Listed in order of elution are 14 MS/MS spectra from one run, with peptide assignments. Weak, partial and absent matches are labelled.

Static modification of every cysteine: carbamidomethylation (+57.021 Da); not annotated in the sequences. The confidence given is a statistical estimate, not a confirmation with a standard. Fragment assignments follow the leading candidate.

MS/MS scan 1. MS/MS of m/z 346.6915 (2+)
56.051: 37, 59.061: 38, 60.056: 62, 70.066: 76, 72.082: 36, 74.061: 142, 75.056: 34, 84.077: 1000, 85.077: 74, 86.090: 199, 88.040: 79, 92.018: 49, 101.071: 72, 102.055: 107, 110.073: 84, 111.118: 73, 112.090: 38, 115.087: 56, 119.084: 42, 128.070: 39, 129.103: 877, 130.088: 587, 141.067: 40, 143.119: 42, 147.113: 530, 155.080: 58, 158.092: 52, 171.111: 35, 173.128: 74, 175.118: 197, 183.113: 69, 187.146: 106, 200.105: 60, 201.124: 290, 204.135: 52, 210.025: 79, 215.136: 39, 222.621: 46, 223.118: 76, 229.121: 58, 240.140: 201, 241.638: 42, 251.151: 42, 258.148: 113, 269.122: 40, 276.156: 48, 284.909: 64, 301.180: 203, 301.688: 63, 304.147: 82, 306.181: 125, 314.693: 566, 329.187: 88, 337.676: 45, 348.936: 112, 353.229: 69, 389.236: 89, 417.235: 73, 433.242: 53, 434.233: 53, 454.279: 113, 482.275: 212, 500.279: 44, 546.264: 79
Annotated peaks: nothing assigned
Best candidate: unknown

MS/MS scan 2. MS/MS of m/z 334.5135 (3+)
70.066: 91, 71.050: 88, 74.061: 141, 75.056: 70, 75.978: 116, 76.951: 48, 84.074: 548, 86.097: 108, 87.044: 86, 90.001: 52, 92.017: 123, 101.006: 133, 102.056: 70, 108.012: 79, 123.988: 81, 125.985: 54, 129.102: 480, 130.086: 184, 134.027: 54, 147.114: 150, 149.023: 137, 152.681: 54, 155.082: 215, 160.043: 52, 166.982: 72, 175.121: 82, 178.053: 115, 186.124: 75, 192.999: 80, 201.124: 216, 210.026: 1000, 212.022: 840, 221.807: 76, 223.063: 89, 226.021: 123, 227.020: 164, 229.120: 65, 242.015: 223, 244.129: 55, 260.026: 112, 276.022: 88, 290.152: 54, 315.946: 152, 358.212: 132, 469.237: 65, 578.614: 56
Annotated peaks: nothing assigned
Best candidate: unassigned

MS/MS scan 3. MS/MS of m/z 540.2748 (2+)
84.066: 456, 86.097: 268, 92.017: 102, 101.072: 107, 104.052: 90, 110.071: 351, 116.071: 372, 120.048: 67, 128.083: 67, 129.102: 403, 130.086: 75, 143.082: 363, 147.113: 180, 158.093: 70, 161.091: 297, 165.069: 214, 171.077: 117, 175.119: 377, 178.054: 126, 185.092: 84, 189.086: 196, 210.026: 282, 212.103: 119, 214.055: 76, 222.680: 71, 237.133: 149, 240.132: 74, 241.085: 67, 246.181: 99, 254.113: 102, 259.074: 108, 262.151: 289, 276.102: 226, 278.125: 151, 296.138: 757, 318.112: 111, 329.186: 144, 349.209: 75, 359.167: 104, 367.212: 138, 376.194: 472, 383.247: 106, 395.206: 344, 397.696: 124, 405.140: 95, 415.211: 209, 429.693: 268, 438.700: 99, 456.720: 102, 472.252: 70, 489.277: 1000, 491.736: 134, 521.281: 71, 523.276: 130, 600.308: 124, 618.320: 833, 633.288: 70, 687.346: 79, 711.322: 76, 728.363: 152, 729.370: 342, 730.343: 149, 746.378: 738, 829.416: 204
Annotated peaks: nothing assigned
Best candidate: no peptide assigned

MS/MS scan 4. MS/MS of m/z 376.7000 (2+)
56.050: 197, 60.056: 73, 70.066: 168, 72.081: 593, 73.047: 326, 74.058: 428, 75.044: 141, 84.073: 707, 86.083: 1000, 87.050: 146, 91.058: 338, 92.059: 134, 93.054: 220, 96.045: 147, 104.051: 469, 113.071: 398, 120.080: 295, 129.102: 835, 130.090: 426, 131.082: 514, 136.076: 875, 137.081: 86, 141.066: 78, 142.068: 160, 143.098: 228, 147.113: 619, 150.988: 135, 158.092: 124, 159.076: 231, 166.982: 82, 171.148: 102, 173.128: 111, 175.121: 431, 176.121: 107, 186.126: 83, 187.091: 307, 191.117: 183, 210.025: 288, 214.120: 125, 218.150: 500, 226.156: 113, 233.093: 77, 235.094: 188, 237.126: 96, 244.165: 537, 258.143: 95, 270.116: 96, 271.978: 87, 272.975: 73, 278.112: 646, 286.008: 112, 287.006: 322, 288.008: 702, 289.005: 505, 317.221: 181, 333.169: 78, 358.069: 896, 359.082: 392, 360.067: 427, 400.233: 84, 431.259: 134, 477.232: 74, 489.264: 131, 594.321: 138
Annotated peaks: 147.11 y1 +K, 218.15 y2 +A, 317.22 y3 +V, 431.26 y4 +N, 594.32 y5 +Y, 159.08 b2 +GT, 129.10 y1-H2O, 141.07 b2-H2O, 131.08 a2, 72.08 imm. V, 136.08 imm. Y, 137.08 imm. Y M+1
Best candidate: GTYNVAK
Posterior probability: 90%
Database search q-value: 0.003; From protein: Capsular polysaccharide biosynthesis protein (capD, A0A0H2ZRZ4); Position in protein: 397-403; Residues the ladder does not order: G1-T2

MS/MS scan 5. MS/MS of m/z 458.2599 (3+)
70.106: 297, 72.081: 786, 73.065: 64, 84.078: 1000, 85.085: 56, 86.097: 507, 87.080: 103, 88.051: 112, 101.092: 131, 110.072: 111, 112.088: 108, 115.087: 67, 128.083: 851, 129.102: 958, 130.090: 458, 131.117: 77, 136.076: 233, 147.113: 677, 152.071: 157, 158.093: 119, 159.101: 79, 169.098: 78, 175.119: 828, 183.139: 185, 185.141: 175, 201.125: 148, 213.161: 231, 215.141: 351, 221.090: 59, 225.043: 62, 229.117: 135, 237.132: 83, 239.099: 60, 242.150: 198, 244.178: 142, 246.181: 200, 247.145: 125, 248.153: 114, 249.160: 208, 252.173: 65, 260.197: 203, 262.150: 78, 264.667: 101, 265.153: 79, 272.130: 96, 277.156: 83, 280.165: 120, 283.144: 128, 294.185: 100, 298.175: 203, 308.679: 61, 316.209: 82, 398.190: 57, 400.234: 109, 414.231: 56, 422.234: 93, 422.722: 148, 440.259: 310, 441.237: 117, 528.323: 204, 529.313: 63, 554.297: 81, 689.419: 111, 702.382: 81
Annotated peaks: nothing assigned
Best candidate: unidentified

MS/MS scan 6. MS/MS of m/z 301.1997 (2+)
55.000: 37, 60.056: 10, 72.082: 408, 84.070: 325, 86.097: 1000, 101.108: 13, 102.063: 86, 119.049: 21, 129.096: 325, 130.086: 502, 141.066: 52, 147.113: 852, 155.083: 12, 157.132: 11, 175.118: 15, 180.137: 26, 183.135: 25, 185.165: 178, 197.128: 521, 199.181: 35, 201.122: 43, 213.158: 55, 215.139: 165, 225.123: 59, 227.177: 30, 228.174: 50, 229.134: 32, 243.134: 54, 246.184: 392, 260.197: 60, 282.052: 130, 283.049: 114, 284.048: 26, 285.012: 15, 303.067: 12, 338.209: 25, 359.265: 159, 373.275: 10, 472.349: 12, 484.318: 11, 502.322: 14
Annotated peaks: nothing assigned
Best candidate: unassigned

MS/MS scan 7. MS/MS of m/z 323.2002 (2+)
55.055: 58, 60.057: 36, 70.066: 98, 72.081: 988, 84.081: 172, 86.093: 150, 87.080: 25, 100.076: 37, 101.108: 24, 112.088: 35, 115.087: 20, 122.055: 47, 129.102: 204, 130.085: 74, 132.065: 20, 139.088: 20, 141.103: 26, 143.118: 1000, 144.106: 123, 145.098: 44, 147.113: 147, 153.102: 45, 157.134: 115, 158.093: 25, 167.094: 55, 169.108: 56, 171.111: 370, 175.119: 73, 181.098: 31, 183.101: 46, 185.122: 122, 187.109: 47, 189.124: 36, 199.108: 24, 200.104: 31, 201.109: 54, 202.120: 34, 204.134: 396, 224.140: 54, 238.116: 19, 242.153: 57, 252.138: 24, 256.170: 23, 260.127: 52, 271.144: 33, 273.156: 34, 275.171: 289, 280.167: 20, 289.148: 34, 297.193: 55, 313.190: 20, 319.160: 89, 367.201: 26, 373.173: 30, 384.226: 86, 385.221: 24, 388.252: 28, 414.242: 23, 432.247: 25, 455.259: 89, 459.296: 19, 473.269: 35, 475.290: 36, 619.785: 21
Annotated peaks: nothing assigned
Best candidate: no peptide assigned

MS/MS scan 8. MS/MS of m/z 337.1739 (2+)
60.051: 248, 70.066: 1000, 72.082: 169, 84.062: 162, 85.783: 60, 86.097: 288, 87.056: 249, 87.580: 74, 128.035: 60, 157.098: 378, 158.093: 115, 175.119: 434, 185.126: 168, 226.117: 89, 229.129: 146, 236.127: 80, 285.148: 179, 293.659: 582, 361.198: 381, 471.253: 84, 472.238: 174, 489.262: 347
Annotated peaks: nothing assigned
Best candidate: no confident match

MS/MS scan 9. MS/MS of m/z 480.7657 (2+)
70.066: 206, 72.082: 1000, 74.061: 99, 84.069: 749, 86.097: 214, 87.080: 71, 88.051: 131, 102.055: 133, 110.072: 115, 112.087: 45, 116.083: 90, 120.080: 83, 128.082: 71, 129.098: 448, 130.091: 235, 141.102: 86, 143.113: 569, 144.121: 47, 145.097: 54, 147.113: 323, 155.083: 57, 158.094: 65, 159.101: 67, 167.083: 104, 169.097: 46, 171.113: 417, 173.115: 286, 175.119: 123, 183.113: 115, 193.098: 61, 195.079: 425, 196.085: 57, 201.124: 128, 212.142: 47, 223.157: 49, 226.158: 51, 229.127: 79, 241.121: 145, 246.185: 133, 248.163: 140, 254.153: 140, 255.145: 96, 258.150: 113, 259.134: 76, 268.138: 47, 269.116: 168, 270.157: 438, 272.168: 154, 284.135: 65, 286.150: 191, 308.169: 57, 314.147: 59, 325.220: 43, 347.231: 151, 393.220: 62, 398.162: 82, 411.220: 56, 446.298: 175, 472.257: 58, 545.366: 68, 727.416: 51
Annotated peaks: nothing assigned
Best candidate: unassigned

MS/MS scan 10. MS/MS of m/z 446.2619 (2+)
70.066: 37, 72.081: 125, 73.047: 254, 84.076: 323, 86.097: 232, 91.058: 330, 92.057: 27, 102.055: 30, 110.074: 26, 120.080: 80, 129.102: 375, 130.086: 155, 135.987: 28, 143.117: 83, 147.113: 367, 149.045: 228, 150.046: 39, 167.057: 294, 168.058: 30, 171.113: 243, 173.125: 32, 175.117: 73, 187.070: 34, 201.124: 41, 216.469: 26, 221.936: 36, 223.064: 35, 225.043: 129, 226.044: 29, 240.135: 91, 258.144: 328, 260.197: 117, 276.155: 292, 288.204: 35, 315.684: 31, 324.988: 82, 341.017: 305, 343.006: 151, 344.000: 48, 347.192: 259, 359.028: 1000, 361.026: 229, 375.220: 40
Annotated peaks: nothing assigned
Best candidate: no peptide assigned

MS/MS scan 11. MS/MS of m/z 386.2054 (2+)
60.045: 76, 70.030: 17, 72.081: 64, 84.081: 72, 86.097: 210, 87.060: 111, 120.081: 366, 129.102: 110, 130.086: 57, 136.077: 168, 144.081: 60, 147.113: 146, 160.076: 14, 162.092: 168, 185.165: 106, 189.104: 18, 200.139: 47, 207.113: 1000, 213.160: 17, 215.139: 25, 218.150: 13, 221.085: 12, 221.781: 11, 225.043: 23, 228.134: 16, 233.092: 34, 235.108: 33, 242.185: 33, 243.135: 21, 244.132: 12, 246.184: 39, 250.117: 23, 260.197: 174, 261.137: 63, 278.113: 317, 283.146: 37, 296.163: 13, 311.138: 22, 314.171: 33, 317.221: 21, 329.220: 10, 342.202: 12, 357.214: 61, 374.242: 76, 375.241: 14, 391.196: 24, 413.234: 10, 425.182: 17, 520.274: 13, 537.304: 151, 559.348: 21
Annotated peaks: nothing assigned
Best candidate: unknown

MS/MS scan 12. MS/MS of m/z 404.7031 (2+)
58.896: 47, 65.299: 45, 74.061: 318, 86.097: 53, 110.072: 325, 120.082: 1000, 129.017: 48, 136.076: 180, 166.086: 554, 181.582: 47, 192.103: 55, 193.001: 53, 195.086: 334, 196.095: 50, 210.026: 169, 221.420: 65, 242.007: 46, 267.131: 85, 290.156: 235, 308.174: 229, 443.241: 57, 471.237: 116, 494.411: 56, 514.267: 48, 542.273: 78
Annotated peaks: nothing assigned
Best candidate: no peptide assigned

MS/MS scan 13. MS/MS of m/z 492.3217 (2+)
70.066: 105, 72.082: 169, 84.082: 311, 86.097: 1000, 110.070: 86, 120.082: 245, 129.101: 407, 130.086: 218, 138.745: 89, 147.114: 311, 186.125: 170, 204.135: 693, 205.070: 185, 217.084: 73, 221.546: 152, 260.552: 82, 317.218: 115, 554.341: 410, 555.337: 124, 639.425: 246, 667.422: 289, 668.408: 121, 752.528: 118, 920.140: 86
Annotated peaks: nothing assigned
Best candidate: unidentified

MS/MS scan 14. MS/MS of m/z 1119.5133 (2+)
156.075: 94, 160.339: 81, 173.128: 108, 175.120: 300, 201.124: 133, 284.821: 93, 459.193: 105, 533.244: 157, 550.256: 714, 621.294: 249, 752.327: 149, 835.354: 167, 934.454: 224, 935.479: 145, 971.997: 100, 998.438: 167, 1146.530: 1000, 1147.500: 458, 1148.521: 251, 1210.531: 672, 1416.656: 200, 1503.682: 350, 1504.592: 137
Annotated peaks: 175.12 y1 +R, 550.26 y4 +PYD, 621.29 y5 +A, 752.33 y6 +M, 998.44 y8 +VM(ox), 1210.53 y10 +PD, 201.12 b2 +LS, 533.24 y4-NH3, 1416.66 y13-CH4SO, 1503.68 y14-CH4SO, 173.13 a2
Best candidate: LSLDNQSGNVPDVM(ox)MAPYDR
Posterior probability: 80%
Other possibilities: LSLDNQSGNVPDVMM(ox)APYDR, probability 10%
The peaks do not settle the modification site.
From protein: Maltooligosaccharide ABC transporter solute-binding lipoprotein (malX, P59213); Position in protein: 85-104

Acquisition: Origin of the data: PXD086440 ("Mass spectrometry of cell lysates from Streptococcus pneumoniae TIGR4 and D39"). The study's record names Streptococcus pneumoniae TIGR4 and Streptococcus pneumoniae D39. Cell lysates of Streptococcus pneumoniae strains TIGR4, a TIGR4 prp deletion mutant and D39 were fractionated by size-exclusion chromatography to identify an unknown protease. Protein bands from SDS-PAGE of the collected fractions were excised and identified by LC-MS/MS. Enzymatic digestion was performed using trypsin. Instrument for these spectra: Q Exactive HF.